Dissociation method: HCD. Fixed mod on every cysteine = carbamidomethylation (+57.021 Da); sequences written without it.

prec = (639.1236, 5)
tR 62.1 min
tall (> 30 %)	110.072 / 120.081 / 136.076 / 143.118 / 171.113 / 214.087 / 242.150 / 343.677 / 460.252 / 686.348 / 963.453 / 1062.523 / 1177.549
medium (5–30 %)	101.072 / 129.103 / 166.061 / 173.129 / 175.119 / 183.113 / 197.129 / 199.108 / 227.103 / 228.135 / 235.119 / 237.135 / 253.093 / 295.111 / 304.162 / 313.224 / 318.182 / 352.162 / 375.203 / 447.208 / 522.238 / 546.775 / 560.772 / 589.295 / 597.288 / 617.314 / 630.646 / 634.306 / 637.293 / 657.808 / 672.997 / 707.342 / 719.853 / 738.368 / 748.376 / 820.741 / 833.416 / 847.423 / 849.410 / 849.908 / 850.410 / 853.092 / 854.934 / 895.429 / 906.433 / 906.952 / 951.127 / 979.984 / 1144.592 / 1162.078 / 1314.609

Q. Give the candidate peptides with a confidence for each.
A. LGAVFM[+15.9949]PHGLGHFLGIDVHDVGGYPEGVER (99%)

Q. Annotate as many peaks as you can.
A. {"110.072": "H immonium", "120.081": "F immonium", "136.076": "Y immonium", "143.118": "a(2)", "171.113": "b(2)", "175.119": "y(1)", "199.108": "internal PE-28", "227.103": "internal PE", "228.135": "internal GAV", "235.119": "internal PH", "237.135": "internal VH", "242.150": "b(3)", "253.093": "internal HD", "295.111": "internal FM[+15.9949]", "304.162": "y(2)", "318.182": "internal AVF", "343.677": "y(6)(2+)", "352.162": "internal DVH", "375.203": "internal GAVF", "460.252": "y(4)", "589.295": "y(5)", "617.314": "b(12)(2+)", "657.808": "y(12)(2+)", "686.348": "y(6)", "707.342": "y(13)(2+)", "820.741": "y(23)(3+)", "849.410": "y(7)", "849.908": "y(16)(2+)", "850.410": "y(16)(2+) M+1", "853.092": "y(24)(3+)", "906.433": "y(8)", "951.127": "y(26)(3+)", "963.453": "y(9)", "979.984": "y(18)(2+)", "1062.523": "y(10)", "1162.078": "y(22)(2+)", "1177.549": "y(11)", "1314.609": "y(12)"}

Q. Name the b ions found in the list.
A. b2, b3 and b12.

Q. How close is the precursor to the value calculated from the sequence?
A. The mass error is +4.9 ppm, as the calculated m/z is 639.1204.